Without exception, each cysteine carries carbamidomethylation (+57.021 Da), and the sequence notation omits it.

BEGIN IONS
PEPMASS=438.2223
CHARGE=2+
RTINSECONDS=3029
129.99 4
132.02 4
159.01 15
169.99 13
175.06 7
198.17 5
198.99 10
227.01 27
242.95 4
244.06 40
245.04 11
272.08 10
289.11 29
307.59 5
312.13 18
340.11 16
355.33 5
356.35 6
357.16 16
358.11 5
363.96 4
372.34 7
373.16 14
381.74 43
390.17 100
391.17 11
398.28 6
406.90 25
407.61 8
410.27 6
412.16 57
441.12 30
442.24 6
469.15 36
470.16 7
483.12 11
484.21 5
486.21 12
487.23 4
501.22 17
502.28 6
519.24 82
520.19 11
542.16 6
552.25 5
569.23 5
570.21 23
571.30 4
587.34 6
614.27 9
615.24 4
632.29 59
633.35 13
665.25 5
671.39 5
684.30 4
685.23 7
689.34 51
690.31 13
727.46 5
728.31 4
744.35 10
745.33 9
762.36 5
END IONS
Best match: WGLETNR
Confidence in the match: 99%
Chemical formula: C38H58N12O12; Monoisotopic mass: 874.4297 Da; Mass error: +0.4 ppm; Organism: Mesomycoplasma hyopneumoniae; Neutral mass: 874.430 Da; Order taken from the database: none
Annotation:
y1 175.06
b2 244.06
y2-NH3 272.08
y2 289.11
b3 357.16
b3 isotope 358.11
y3-NH3 373.16
y3 390.17
y3 isotope 391.17
b4 486.21
b4 isotope 487.23
y4-H2O 501.22
y4 519.24
y4 isotope 520.19
b5-H2O 569.23
b5 587.34
y5-H2O 614.27
y5 632.29
y5 isotope 633.35
y6-H2O 671.39
b6-NH3 684.30
y6 689.34
y6 isotope 690.31

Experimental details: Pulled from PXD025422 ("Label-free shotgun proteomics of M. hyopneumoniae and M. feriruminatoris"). Organisms in this study: Mesomycoplasma hyopneumoniae 232 and Mycoplasma feriruminatoris. Experimental condition: strain: 232; material: cells; medium: Hayflick medium without glucose with 0.5% sodium pyruvate; time: 48 h growth. Digestion enzyme: trypsin. Spectra were acquired by CID fragmentation; the instrument was LTQ Orbitrap Velos. The fragment scans are low resolution (about ±0.5 m/z).